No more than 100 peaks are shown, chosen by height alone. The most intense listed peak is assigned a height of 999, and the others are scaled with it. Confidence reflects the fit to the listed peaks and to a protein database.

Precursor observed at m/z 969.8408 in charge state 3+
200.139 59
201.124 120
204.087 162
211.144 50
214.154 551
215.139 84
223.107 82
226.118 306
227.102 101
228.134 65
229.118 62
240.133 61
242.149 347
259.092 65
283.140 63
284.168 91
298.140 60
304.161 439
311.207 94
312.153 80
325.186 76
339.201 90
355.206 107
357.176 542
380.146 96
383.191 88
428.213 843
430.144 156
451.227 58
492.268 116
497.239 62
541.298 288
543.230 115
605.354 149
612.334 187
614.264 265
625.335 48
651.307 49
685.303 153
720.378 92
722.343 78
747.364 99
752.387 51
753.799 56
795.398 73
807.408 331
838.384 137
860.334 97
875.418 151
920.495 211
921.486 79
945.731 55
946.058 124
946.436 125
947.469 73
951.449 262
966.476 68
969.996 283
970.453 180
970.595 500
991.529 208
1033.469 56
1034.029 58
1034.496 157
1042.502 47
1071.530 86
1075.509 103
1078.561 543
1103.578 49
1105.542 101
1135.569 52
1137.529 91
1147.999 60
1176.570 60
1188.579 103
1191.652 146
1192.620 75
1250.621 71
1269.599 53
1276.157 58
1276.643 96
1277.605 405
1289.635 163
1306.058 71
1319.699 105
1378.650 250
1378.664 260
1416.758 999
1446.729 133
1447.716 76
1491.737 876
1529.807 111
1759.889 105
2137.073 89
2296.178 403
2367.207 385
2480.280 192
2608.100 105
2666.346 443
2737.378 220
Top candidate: (cam)-IADALASAAGHLDDLPGALSALSDLHAHK [90%]
PTMs: carbamidomethylation on the N-terminus; Monoisotopic mass: 2906.4886 Da; Share of listed intensity explained: 56%; From protein: Alpha-globin (Hbat1, A8DUV1); Order not fixed by the main ion series: S7-A9, G10-L12, G17-A18, H28-K29
Marked peaks:
y(2)+ 284.168
y(3)+ 355.206
y(4)+ 492.268
y(5)+ 605.354
y(6)+ 720.378
y(7)+ 807.408
y(8)+ 920.495
y(9)+ 991.529
y(10)+ 1078.561
y(11)+ 1191.652
y(13)+ 1319.699
y(14)+ 1416.758
y(17)+ 1759.889
y(20)++ 1034.029
y(23)+ 2296.178
y(24)+ 2367.207
y(25)+ 2480.280
y(26)++ 1276.157
y(27)+ 2666.346
y(28)+ 2737.378
b(2)+ 242.149
b(3)+ 357.176
b(4)+ 428.213
b(5)+ 541.298
b(6)+ 612.334
b(14)+ 1378.664
b(15)+ 1491.737
b(8)-H2O+ 752.387
a(2)+ 214.154
internal-LS 201.124
internal-LP 211.144
internal-PGA 226.118
internal-LD 229.118
internal-LPGA 339.201
internal-DLPG 383.191

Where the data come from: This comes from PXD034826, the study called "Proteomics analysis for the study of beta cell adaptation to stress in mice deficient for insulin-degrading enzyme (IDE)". The sample material stems from Mus musculus. Sample conditions: strain: NOD; material: pancreatic islets. The sample was digested using trypsin. Recorded on timsTOF. Where isotope peaks gave a fragment's charge, it was converted to its singly charged m/z.